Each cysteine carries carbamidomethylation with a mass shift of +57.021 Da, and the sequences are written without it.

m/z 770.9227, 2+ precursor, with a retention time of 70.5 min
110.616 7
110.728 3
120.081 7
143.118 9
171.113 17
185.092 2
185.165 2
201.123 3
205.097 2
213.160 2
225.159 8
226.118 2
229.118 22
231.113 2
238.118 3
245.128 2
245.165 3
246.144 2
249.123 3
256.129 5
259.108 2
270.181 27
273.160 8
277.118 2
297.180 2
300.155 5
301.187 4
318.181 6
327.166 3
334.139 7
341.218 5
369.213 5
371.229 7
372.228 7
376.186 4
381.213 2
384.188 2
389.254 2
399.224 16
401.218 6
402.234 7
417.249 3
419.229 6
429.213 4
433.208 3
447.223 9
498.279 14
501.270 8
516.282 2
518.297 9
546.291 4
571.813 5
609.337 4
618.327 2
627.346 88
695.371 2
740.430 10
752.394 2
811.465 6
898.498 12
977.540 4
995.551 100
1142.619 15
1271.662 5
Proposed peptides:
1. GLVEFPSAIPQTGPK 99%
Modified residues: none | Molecular formula: C71H113N17O21 | Monoisotopic mass: 1539.8297 Da | Error: +0.7 ppm | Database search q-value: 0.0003 | Precursor neutral mass: 1539.831 Da | Residues the ladder does not order: G1-L2, P10-Q11, G13-K15
Fragment assignments: 301.187 -> y3+ | 402.234 -> y4+ | 627.346 -> y6+ | 740.430 -> y7+ | 811.465 -> y8+ | 898.498 -> y9+ | 995.551 -> y10+ | 498.279 -> y10++ | 1142.619 -> y11+ | 571.813 -> y11++ | 1271.662 -> y12+ | 171.113 -> b2+ | 270.181 -> b3+ | 399.224 -> b4+ | 546.291 -> b5+ | 609.337 -> y6-H2O+ | 977.540 -> y10-H2O+ | 381.213 -> b4-H2O+ | 143.118 -> a2+ | 371.229 -> a4+ | 518.297 -> a5+ | 185.092 -> internal-PS | 185.165 -> internal-LV-CO | 201.123 -> internal-VE-CO | 213.160 -> internal-LV | 226.118 -> internal-PQ | 229.118 -> internal-VE | 238.118 -> internal-PSA-H2O | 245.128 -> internal-FP | 249.123 -> internal-EF-CO | 256.129 -> internal-PSA | 259.108 -> internal-EF-H2O | 277.118 -> internal-EF | 327.166 -> internal-PQT | 369.213 -> internal-PSAI | 376.186 -> internal-VEF | 384.188 -> internal-PQTG | 120.081 -> F immonium

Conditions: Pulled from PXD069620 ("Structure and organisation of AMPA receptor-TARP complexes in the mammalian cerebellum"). The sample analysed here came from Sus scrofa domesticus. Proteins were proteolysed with trypsin. Acquisition details: instrument Q Exactive Plus, fragmentation HCD.